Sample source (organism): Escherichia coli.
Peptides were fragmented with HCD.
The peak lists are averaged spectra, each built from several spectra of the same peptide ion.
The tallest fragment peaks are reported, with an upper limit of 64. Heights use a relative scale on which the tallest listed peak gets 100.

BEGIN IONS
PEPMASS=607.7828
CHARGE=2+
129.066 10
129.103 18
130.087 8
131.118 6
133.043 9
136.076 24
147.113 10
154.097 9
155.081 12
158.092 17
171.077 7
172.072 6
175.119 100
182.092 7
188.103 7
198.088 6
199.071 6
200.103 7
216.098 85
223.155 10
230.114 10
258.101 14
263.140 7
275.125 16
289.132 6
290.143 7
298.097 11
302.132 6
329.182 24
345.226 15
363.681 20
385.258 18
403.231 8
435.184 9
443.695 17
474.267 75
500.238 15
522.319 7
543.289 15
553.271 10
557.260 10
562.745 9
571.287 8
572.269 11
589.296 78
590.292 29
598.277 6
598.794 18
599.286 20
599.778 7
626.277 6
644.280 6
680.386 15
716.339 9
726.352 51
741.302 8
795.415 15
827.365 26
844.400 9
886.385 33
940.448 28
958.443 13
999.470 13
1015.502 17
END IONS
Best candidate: TNLC[Carbamidomethyl]HN[Deamidated]AIDR
Estimated probability: 0.99
Alternatives: n/a
Mods: carbamidomethylation on C4 and deamidation on N6 | Chemical formula: C48H79N17O18S | Backbone bonds with an ion: 9 of 9 | Protein match: Propionate--CoA ligase (prpE, P77495) | Protein positions: 51-60 | Protein's organism: Escherichia coli | Residues whose order the peaks leave open: none
Fragment annotation: 133.043: immonium C(cam), 158.092: y1-NH3, 175.119: y1, 188.103: a2, 198.088: b2-H2O, 199.071: b2-NH3, 216.098: b2, 290.143: y2, 298.097: internal-C[Carbamidomethyl]H, 329.182: b3, 363.681: y6++, 403.231: y3, 435.184: y7-NH3++, 443.695: y7++, 474.267: y4, 500.238: y8++, 557.260: y9++, 571.287: y5-H2O, 572.269: y5-NH3, 589.296: y5, 590.292: y5 isotope, 598.277: a5, 626.277: b5, 726.352: y6, 741.302: b6, 886.385: y7, 999.470: y8